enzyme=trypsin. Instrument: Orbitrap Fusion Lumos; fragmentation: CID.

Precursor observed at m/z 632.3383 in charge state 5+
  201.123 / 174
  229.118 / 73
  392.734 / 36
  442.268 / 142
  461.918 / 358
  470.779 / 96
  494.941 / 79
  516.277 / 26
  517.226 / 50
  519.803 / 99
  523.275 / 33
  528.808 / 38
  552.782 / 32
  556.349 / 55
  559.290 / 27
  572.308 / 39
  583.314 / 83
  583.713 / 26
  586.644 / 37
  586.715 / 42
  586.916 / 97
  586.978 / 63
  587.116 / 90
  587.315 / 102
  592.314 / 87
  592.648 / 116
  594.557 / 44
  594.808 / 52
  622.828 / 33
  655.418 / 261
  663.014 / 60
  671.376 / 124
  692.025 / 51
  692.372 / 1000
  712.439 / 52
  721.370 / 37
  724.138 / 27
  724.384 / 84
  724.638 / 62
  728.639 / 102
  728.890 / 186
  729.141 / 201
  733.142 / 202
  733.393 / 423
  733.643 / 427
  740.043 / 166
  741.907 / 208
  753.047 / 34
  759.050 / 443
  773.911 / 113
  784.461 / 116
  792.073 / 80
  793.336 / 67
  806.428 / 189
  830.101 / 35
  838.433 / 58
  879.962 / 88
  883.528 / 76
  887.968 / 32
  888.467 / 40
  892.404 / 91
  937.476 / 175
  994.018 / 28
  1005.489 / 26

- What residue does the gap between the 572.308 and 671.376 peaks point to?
  The distance between the peaks is 99.068, which fits the residue mass of valine (V), 99.068.

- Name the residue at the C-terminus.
  R, that is, arginine.

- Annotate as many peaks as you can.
  * 523.275 = y9++
* 692.372 = y12++
* 461.918 = y12+++
* 741.907 = y13++
* 494.941 = y13+++
* 806.428 = y14++
* 879.962 = y15++
* 586.978 = y15+++
* 937.476 = y16++
* 994.018 = y17++
* 663.014 = y17+++
* 692.025 = y18+++
* 740.043 = y20+++
* 759.050 = y21+++
* 792.073 = y22+++
* 586.715 = y27^5
* 229.118 = b2
* 572.308 = b5
* 671.376 = b6
* 784.461 = b7
* 883.528 = b8
* 733.393 = y13-NH3++
* 201.123 = a2
* 442.268 = int QLVT
* 556.349 = int PFVVL
* 655.418 = int PFVVLV
* 586.916 = y27^5 13C
* 587.116 = y27^5 13C2
* 587.315 = y27^5 13C3

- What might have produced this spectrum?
  1. DIPFVVLVGGSSLDFEVPQLVTDALAHYR - very strong, 99%